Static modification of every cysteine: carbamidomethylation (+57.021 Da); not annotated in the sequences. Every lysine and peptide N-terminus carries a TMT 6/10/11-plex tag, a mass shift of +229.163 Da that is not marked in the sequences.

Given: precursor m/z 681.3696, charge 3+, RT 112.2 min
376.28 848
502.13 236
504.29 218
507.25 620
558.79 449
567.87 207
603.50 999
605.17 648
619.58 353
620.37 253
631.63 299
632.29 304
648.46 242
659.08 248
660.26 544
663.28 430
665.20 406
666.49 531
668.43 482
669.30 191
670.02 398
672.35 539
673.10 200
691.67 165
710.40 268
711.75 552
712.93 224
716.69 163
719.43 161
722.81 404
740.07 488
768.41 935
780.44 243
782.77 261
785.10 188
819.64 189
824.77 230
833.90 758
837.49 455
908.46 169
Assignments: 376.28 is y1, 507.25 is y2, 567.87 is b8^2, 603.50 is b9^2, 632.29 is b10^2, 711.75 is b11^2, 719.43 is y11-H2O^2, 768.41 is b12^2, 780.44 is y4, 833.90 is b13^2, 837.49 is y5, 908.46 is y6
Sequences that fit:
1) HGYIFSSLAGCLMK (0.99)
Modified residues: only the fixed ones
Molecular formula: C87[13C]8H150N20[15N]2O23S2
Precursor mass error: -1.2 ppm
Source protein: Exosome complex component CSL4 (EXOSC1, Q9Y3B2)
Protein's organism: Homo sapiens
Precursor neutral mass: 2041.087 Da
Order not shown by the fragments: H1-L8

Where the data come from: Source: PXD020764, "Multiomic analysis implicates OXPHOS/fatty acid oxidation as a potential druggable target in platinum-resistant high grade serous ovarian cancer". Origin (species): Homo sapiens. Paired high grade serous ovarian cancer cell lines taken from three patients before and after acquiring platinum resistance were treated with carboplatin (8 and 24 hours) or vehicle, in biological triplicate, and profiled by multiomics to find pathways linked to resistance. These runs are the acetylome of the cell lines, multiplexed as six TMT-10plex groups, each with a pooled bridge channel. Recorded for this sample: material: cells; health: high grade serous ovarian cancer; extract: acetyl-lysine peptide enrichment (acetylome); multiplexed conditions: cell line pairs (platinum-sensitive and resistant), carboplatin 8 h, 24 h or vehicle, plus bridge channel. The protease here was trypsin. Fragmentation by CID; spectra measured on Orbitrap Fusion. The fragment scans are low resolution (about ±0.5 m/z).